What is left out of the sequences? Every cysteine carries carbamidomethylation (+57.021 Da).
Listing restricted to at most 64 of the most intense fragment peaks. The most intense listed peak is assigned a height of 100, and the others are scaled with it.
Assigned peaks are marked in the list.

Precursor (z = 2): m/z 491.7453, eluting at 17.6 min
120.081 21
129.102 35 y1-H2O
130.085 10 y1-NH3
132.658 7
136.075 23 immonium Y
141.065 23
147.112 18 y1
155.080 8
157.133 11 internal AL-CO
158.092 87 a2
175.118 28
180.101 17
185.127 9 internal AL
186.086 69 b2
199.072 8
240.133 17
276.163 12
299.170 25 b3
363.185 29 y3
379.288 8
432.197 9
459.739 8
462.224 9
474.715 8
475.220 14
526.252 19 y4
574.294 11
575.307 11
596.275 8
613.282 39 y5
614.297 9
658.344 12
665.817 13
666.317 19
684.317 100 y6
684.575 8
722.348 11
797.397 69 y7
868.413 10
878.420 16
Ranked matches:
1. NALASYSEK 0.99
Molecular formula: C42H67N11O16
Monoisotopic mass: 981.4767 Da
Precursor error: -0.7 ppm
Intensity explained: 62%
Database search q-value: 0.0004
Protein's organism: Caenorhabditis elegans
Measured neutral mass: 981.476 Da

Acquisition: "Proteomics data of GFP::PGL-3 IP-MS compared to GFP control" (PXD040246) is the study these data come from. Origin (species): Caenorhabditis elegans. Recorded for this sample: material: embryos; treatment: heat stress (26 °C); extract: GFP-Trap immunoprecipitation. The peptides come from proteins digested with trypsin. Fragmentation by HCD; spectra measured on Orbitrap Exploris 480.